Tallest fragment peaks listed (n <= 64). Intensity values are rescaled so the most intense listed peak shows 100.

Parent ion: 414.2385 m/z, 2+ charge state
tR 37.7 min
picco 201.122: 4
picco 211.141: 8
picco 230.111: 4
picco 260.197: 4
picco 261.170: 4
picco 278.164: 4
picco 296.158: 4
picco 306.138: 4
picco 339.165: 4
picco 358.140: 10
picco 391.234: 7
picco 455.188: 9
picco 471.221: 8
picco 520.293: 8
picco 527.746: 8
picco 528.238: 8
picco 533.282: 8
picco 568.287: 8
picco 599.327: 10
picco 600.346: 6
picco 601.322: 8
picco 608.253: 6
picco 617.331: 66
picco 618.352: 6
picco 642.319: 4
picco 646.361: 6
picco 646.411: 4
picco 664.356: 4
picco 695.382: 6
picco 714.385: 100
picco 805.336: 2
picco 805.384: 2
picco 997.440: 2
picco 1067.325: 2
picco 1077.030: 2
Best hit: IPPEMLK [0.65]; else LPPEMLK [0.15]
Leucine and isoleucine cannot be told apart here.
Labelled peaks for the leading candidate: b2 211.141; y2 260.197; internal PEM 358.140; y3 391.234; b5 568.287; y5-18 599.327; y5 617.331; y6 714.385

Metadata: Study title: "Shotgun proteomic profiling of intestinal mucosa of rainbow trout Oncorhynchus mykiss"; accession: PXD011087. Taxonomy: Oncorhynchus mykiss. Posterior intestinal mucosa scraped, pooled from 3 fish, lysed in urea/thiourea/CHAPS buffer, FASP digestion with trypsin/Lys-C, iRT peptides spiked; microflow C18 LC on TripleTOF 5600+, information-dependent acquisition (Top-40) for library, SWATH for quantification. Experimental condition: material: posterior intestinal mucosa; treatment: mock exposure (sterile tryptic soya broth); time: 3 days post exposure; extract: FASP tryptic digest. Protein cleavage by trypsin. Recorded on TripleTOF 5600.